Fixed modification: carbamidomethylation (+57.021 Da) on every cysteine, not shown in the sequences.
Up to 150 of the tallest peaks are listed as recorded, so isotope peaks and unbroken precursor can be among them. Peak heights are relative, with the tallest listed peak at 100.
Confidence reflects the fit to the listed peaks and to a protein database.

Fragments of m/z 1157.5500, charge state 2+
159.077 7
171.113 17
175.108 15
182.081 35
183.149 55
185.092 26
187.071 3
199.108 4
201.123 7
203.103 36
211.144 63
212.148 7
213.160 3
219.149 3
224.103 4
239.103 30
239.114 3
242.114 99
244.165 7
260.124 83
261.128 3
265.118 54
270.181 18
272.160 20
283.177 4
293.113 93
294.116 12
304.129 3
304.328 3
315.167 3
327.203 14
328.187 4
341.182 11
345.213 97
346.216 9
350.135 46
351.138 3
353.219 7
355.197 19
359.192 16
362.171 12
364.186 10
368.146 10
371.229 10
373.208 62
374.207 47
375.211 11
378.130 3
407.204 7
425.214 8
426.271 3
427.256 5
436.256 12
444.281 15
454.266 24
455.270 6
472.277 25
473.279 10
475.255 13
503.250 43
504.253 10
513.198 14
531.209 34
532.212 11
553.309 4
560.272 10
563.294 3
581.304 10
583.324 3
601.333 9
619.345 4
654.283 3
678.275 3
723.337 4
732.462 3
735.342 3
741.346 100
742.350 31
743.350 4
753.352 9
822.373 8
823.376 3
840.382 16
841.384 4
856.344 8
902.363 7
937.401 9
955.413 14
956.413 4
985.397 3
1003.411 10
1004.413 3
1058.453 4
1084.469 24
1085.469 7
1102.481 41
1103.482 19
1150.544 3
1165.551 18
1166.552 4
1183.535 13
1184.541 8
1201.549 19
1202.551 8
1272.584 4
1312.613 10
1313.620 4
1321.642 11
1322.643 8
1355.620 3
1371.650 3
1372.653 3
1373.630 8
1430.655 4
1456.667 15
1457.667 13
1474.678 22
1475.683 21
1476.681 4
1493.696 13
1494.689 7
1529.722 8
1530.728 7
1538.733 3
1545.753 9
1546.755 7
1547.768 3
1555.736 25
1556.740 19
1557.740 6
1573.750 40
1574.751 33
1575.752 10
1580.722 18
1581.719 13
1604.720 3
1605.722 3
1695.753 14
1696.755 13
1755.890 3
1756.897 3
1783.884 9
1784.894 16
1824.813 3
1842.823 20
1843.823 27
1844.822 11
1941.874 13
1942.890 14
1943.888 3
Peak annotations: 159.08 [internal TG]; 171.11 [internal GI]; 175.11 [a2]; 182.08 [y1]; 183.15 [internal PI-28]; 185.09 [b2-18]; 187.07 [internal EG]; 201.12 [internal TV]; 203.10 [b2]; 211.14 [internal PI]; 212.15 [internal PI+i]; 213.16 [internal IV]; 239.10 [y2]; 239.11 [internal HT]; 242.11 [b3-18]; 260.12 [b3]; 261.13 [b3+i]; 265.12 [internal YE-28]; 270.18 [internal GIV]; 272.16 [internal TGI]; 293.11 [internal YE]; 294.12 [internal YE+i]; 345.21 [a4]; 346.22 [a4+i]; 350.14 [y3-18]; 351.14 [y3-18+i]; 355.20 [b4-18]; 362.17 [internal VFD]; 368.15 [y3]; 371.23 [internal TGIV]; 373.21 [b4]; 374.21 [internal PIY]; 375.21 [internal PIY+i]; 425.21 [internal VSHT]; 444.28 [a5]; 454.27 [b5-18]; 455.27 [b5-18+i]; 472.28 [b5]; 473.28 [internal VPIY]; 475.26 [internal IVFD]; 503.25 [internal PIYE]; 504.25 [internal PIYE+i]; 513.20 [y4-18]; 531.21 [y4]; 532.21 [y4+i]; 560.27 [internal PIYEG]; 601.33 [b6-18]; 619.35 [b6]; 723.34 [y6-18]; 741.35 [y6]; 742.35 [y6+i]; 743.35 [y6+2i]; 1165.55 [y10]; 1166.55 [y10+i]; 1321.64 [y12]; 1322.64 [y12+i]; 1355.62 [b14-18]; 1373.63 [b14]; 1456.67 [b15-18]; 1457.67 [b15-18+i]; 1474.68 [b15]; 1475.68 [b15+i]; 1476.68 [b15+2i]; 1493.70 [y14]; 1494.69 [y14+i]; 1545.75 [a16]; 1546.76 [a16+i]; 1547.77 [a16+2i]; 1555.74 [b16-18]; 1556.74 [b16-18+i]; 1557.74 [b16-18+2i]; 1573.75 [b16]; 1574.75 [b16+i]; 1575.75 [b16+2i]; 1580.72 [y15]; 1581.72 [y15+i]; 1695.75 [y16]; 1696.76 [y16+i]; 1755.89 [a18]; 1756.90 [a18+i]; 1783.88 [b18]; 1784.89 [b18+i]; 1824.81 [y17-18]; 1842.82 [y17]; 1843.82 [y17+i]; 1844.82 [y17+2i]; 1941.87 [y18]; 1942.89 [y18+i]; 1943.89 [y18+2i]
Call: TTGIVFDSGDGVSHTVPIYEGY
Confidence: 0.99
Mods: none
Molecular formula: C104H152N24O36
Theoretical neutral mass: 2313.0801 Da
Explained intensity: 81%
Bonds covered: 16 of 21
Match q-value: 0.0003
Neutral mass: 2313.085 Da

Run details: Enzyme: trypsin. For these measurements the instrument was Q Exactive.